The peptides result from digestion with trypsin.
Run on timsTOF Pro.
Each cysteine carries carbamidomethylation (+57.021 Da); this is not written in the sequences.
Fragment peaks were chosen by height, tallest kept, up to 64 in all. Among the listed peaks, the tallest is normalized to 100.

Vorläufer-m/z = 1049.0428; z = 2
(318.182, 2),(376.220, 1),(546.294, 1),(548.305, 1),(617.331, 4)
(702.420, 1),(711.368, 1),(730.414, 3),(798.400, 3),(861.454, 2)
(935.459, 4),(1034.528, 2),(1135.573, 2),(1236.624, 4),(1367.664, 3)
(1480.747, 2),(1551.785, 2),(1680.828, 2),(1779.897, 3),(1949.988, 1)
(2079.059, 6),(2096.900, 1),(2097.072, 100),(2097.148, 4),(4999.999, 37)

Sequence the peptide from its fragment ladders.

Since the precursor at m/z 1049.0428 has charge 2+, its neutral mass is 2096.071 Da.

y series, C-terminal end first, starting from the mass of water plus a proton (19.018):
y ion 376.220: +357.202 = a gap that this step does not resolve
y ion 548.305: +172.085 = possibly A + T (order not shown)
y ion 711.368: +163.063 = Y
y ion 798.400: +87.032 = S
y ion 935.459: +137.059 = H
y ion 1034.528: +99.069 = V
y ion 1135.573: +101.045 = T
y ion 1236.624: +101.051 = T
y ion 1367.664: +131.040 = M
y ion 1480.747: +113.083 = L/I
y ion 1551.785: +71.038 = A
y ion 1680.828: +129.043 = E
y ion 1779.897: +99.069 = V
y ion 1949.988: +170.091 = possibly A + V, or G + L/I (order not shown)
MH+ exceeds the last y ion by 147.09, corresponding to F

b ladder (N-terminus first), start = proton (1.007):
b ion 318.182: +317.175 = a gap that this step does not resolve
b ion 546.294: +228.112 = possibly D + L/I, or E + V, or M + P (order not shown)
b ion 617.331: +71.037 = A
b ion 730.414: +113.083 = L/I
b ion 861.454: +131.040 = M

Together the steps give F{170.091}VEALMTTVHSY{172.085}{357.202}, with each open stretch written as its mass. Read L as L or I.

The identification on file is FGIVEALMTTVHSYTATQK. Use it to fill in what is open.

170.091: GI, 170.106 by calculation
172.085: TA, 172.085 by calculation
357.202: TQK, 357.201 by calculation
Whole peptide: calculated 2096.061 Da, measured 2096.071.

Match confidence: 99%
Fragment assignments: p 2097.072 | y8 935.459 | b6 617.331 | y11 1236.624 | b7 730.414 | y16 1779.897 | y12 1367.664 | y7 798.400 | y10 1135.573 | y15 1680.828 | y14 1551.785 | y9 1034.528 | b8 861.454 | y13 1480.747 | b3 318.182 | y5 548.305 | a7 702.420 | b5 546.294 | y6 711.368 | y3 376.220 | y18 1949.988